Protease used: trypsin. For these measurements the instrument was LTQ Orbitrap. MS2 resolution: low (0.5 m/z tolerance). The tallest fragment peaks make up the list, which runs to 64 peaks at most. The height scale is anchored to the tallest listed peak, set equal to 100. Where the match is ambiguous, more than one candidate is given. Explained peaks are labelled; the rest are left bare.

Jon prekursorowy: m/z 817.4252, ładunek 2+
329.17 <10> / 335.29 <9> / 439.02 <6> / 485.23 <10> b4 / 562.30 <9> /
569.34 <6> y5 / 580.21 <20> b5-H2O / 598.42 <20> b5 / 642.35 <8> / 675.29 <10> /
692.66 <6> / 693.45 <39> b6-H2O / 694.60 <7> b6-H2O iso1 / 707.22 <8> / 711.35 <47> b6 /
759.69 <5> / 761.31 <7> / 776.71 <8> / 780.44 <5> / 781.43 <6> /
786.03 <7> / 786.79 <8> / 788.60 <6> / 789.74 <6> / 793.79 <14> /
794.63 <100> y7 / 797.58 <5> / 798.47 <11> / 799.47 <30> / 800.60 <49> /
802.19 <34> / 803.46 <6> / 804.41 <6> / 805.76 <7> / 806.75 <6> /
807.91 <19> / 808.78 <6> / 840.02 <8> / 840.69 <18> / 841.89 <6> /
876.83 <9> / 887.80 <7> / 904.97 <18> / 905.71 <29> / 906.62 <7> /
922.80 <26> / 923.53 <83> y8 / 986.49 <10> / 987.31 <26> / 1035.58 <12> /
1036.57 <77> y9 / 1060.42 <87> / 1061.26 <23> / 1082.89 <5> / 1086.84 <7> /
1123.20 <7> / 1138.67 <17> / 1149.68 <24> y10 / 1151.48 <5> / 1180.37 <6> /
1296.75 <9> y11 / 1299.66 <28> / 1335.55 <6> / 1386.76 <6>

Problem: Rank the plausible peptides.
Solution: SSYFIIEPQDLSTK[Label:13C(6)]
Assignment confidence: near certain, 99%

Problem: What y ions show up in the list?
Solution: y5, y7, y8, y9, y10 and y11.

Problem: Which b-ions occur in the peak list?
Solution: b4, b5 and b6.